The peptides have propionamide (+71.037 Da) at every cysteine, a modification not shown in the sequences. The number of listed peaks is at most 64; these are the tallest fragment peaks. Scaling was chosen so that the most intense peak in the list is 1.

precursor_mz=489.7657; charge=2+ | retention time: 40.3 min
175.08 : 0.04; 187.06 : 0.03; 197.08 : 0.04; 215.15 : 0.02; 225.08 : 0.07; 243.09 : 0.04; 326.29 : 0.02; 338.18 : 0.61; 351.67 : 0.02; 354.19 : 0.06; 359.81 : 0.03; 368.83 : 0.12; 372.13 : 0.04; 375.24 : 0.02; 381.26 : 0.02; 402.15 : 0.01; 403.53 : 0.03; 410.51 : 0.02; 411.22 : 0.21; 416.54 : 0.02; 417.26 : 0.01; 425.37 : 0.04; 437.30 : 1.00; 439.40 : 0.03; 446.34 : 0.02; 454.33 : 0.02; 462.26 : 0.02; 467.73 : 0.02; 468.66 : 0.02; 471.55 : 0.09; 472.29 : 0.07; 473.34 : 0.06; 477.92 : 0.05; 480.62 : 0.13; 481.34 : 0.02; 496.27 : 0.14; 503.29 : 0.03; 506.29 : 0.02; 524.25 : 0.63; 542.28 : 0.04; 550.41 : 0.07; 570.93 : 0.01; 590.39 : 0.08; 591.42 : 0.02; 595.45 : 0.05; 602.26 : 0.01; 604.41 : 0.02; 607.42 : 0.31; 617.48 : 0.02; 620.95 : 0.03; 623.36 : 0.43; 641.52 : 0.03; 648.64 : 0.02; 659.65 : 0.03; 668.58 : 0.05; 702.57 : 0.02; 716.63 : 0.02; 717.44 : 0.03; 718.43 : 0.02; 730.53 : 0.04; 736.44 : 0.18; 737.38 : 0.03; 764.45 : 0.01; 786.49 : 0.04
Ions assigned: y1 +R at 175.08; y2 +Y at 338.18; y3 +V at 437.30; y4 +L at 550.41; y5 +G at 607.42; y6 +E at 736.44; y6++ at 368.83; b2 +EL at 243.09; b3 +E at 372.13; b5 +GL at 542.28; y5-NH3 at 590.39; b2-H2O at 225.08; b3-H2O at 354.19; b4-H2O at 411.22; b5-H2O at 524.25; b6-H2O at 623.36; b7-H2O at 786.49; a2 at 215.15; precursor-H2O++ at 480.62; y5-NH3 M+1 at 591.42; y6 M+1 at 737.38
Assignment: ELEGLVYR
Confidence in the match: very high
PTMs: none
Molecular formula: C44H71N11O14
Error: -1.4 ppm
Explained intensity: 76%
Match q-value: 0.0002
Observed mass: 977.517 Da
Residues whose order the peaks leave open: E1-L2

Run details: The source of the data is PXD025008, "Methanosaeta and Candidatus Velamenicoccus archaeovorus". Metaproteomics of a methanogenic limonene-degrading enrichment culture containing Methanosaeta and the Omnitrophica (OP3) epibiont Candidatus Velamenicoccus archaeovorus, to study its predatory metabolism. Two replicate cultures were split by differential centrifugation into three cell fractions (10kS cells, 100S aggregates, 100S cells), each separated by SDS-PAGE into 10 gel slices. Sample conditions: run type: fraction series; organism: Methanosaeta and Candidatus Velamenicoccus archaeovorus (enrichment culture); material: cells; medium: methanogenic medium with limonene as carbon source; extract: 10 000 S pellet (10kS cells); fraction: gel slice 02. Digestion was done with trypsin. Instrument = LTQ Orbitrap Velos; fragmentation = CID. Fragment m/z values are accurate only to about 0.5.